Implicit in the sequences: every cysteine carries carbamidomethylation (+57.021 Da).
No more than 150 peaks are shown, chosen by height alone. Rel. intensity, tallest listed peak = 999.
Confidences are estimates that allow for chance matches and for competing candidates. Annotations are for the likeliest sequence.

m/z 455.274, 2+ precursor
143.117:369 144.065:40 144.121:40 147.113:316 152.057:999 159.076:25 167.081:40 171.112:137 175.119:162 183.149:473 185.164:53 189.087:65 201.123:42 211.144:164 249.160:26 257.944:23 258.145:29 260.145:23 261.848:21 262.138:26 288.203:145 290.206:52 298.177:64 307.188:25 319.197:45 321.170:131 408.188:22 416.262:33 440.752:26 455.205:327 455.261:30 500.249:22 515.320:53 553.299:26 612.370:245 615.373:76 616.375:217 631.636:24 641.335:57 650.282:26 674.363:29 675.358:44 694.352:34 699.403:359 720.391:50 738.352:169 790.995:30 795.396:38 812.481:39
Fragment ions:
183.149	a2
699.403	y7
147.113	y1
612.370	y6
211.144	b2
298.177	b3
515.320	y5
319.197	y3
201.123	y2-17
812.481	y8
249.160	y5-18^2
Rank 1: PLSPPVTAK (confident)
Formula: C42H72N10O12
Theoretical neutral mass: 908.5331 Da
Intensity explained: 33%
Backbone bonds with an ion: 6 of 8
Protein match: Daf-12-interacting protein 1 (din-1, G5EGK6)
Species: Caenorhabditis elegans
Neutral mass: 908.533 Da
Residues the ladder does not order: P5-V6, T7-A8

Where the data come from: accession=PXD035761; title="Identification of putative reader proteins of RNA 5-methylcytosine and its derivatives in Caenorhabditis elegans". The sample comes from Caenorhabditis elegans. Whole-worm lysate pulldown with biotinylated modified RNA baits; TCEP reduction, iodoacetamide alkylation, Lys-C/trypsin digestion, C18 desalting; nano RP-LC (50 cm EASY-Spray C18, 4 h gradient) on Q Exactive, DDA top-15 HCD; MaxQuant, iBAQ. Sample details: material: whole worm lysate, RNA bait pulldown; time: gravid adult; medium: NGM plates with E. coli HB101. The digesting enzyme was trypsin. Spectra were acquired on Q Exactive. Fragments with a clear isotope pattern were recalculated as singly charged ions.